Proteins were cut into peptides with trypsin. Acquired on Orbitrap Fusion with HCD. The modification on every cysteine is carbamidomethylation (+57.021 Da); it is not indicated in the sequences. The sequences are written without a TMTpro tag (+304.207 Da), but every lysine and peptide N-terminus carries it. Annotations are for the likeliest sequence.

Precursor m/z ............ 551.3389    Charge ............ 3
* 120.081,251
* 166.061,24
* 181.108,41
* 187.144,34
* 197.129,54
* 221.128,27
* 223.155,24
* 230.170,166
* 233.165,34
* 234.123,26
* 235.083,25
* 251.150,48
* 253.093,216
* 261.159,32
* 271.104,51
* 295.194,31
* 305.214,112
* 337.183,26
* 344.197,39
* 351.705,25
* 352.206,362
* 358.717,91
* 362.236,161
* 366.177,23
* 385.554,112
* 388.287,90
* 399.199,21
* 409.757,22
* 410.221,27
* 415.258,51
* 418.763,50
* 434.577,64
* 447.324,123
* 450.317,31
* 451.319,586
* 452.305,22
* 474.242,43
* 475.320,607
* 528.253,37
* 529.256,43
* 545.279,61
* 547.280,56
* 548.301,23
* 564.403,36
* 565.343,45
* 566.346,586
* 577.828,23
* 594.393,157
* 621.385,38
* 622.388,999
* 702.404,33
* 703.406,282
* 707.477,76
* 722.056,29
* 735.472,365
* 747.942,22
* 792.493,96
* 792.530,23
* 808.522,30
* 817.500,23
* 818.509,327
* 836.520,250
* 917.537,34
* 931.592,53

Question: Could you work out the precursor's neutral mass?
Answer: 1650.995 Da, calculated as (m/z − 1.00728) × 3.

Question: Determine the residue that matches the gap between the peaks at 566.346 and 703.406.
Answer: The gap is 137.060, which matches histidine (H), residue mass 137.059.

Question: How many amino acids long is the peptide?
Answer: Its length is 9 residues.

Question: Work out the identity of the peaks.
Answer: 451.319 is y1 +K | 566.346 is y2 +D | 703.406 is y3 +H | 352.206 is y3++ | 917.537 is y5 +TI | 362.236 is b1 +G | 475.320 is b2 +L | 622.388 is b3 +F | 735.472 is b4 +I | 836.520 is b5 +T | 818.509 is b5-H2O | 931.592 is b6-H2O | 447.324 is a2 | 594.393 is a3 | 707.477 is a4 | 808.522 is a5 | 223.155 is int(IH-CO) | 233.165 is int(LF-CO) | 251.150 is int(IH) | 253.093 is int(HD) | 261.159 is int(LF) | 366.177 is int(IHD) | 120.081 is immonium F | 305.214 is tag ion

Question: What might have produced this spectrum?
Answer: GLFITIHDK
Estimated confidence: 0.99

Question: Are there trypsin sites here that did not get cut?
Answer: No site was missed.

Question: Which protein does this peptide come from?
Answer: Malic enzyme (Me3, A0A0G2K4C6), residues 157 to 165; it is shared, with other genes numbering 1.

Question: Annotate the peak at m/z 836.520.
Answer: For m/z 836.520, the assignment is b5: the first 5 residues (GLFIT), charge 1+.